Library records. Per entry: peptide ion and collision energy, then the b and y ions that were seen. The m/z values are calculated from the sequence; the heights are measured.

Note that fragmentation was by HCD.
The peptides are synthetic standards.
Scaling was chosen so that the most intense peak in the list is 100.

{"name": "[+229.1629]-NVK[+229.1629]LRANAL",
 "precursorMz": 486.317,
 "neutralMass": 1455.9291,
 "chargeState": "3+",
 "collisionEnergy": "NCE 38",
 "MZ": [132.102,203.139,344.213,400.773,443.282,457.315,507.835,535.366,544.320,557.369,570.885,627.906,657.404],
 "rel": [27.4,18.9,29.5,100.0,12.6,52.6,6.3,6.3,3.2,15.8,15.8,12.6,9.5],
 "assignment": ["y1","y2","b1","b3(2+)","b2","b4(2+)","y7(2+)","b5(2+)","y5","y8(2+)","b6(2+)","b7(2+)","y6"]}

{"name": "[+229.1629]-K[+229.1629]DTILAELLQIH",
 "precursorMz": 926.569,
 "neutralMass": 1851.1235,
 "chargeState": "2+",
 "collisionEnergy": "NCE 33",
 "MZ": [156.077,269.161,397.219,510.303,550.858,587.428,615.379,623.388,671.921,702.455,728.463,752.430,792.492,803.503,823.467,849.034,916.587,1029.671,1100.708,1150.683,1229.751,1342.835,1455.919,1583.977,1697.061],
 "rel": [63.0,29.0,8.0,7.0,8.0,4.0,64.0,4.0,95.0,8.0,66.0,2.0,100.0,3.0,2.0,22.0,6.0,7.0,9.0,1.0,18.0,15.0,14.0,12.0,6.0],
 "assignment": ["y1","y2","y3","y4","b6(2+)","b1","b7(2+)","y5","b8(2+)","b2","b9(2+)","y6","b10(2+)","b3","y7","b11(2+)","b4","b5","b6","y10","b7","b8","b9","b10","b11"]}

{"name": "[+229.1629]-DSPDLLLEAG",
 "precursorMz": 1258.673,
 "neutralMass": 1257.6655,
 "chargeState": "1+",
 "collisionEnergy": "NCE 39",
 "MZ": [345.197,432.229,529.282,644.309,757.393,870.477,983.561,1112.604],
 "rel": [30.0,21.0,1.0,100.0,29.0,17.0,4.0,2.0],
 "assignment": ["b1","b2","b3","b4","b5","b6","b7","b8"]}

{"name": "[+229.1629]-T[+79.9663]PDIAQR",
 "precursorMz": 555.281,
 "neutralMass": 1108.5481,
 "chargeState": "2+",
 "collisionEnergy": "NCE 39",
 "MZ": [175.119,303.178,374.215,411.184,487.299,602.326,623.264,699.378,736.348,807.385],
 "rel": [81.0,6.0,15.0,47.0,100.0,19.0,18.0,79.0,9.0,5.0],
 "assignment": ["y1","y2","y3","b1","y4","y5","b3","y6","b4","b5"]}

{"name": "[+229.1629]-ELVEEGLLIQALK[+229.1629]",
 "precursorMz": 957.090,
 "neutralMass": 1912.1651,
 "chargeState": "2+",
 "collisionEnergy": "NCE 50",
 "MZ": [359.213,376.276,472.297,489.360,560.397,571.365,688.456,700.408,829.450,886.472,999.556],
 "rel": [100.0,16.0,59.0,6.0,4.0,26.0,2.0,23.0,16.0,28.0,6.0],
 "assignment": ["b1","y1","b2","y2","y3","b3","y4","b4","b5","b6","b7"]}

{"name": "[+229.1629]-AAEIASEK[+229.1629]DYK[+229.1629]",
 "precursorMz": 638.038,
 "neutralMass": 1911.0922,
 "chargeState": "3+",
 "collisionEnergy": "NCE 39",
 "MZ": [301.207,372.244,376.276,501.287,506.316,539.339,614.371,649.871,654.366,685.408,687.387,706.414,770.935,772.440,806.453,901.483,1298.736],
 "rel": [53.0,30.0,65.0,85.0,17.0,100.0,35.0,13.0,22.0,21.0,34.0,13.0,7.0,14.0,11.0,8.0,5.0],
 "assignment": ["b1","b2","y1","b3","y4(2+)","y2","b4","y7(2+)","y3","b5","b9(2+)","y8(2+)","y9(2+)","b6","y10(2+)","b7","y7"]}

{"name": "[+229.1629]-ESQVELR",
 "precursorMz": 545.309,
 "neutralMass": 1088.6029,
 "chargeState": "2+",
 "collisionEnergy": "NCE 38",
 "MZ": [175.119,288.203,359.213,417.246,446.245,516.314,574.303,644.373,673.372,731.405,802.414,915.498],
 "rel": [53.0,100.0,18.0,3.0,10.0,3.0,54.0,3.0,38.0,20.0,65.0,11.0],
 "assignment": ["y1","y2","b1","y3","b2","y4","b3","y5","b4","y6","b5","b6"]}